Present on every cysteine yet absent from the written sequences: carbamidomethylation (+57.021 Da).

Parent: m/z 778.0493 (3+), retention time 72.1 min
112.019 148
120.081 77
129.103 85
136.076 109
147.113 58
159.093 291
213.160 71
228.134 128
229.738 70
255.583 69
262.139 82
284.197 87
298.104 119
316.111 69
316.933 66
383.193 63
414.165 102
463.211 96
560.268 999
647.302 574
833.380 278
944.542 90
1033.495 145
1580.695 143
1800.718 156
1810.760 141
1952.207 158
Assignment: EADLTGILNGVDTSIWSPSNDK
Probability correct: 0.90
Other candidates: none close
Mods: none
Calculated mass: 2331.1230 Da
Mass error: +1.3 ppm
Intensity explained: 70%
Bonds covered: 8 of 21
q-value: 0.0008
Measured neutral mass: 2331.126 Da
Stretches of unproven order: E1-D3, L4-T13, S14-I15, S19-N20
Fragment annotation: y1 = 147.11 | y2 = 262.14 | y4 = 463.21 | y5 = 560.27 | y6 = 647.30 | y7 = 833.38 | y9 = 1033.50 | b3 = 316.11 | y1-H2O = 129.10 | b3-H2O = 298.10 | internal-LN = 228.13 | internal-GIL = 284.20 | internal-PSND = 414.17 | W immonium = 159.09

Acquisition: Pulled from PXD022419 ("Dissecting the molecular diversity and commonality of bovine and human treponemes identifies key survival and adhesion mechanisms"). Experimental condition: organism: Treponema pedis; material: cell pellet. Protein digestion was performed with trypsin. The experiment used Q Exactive as its mass spectrometer.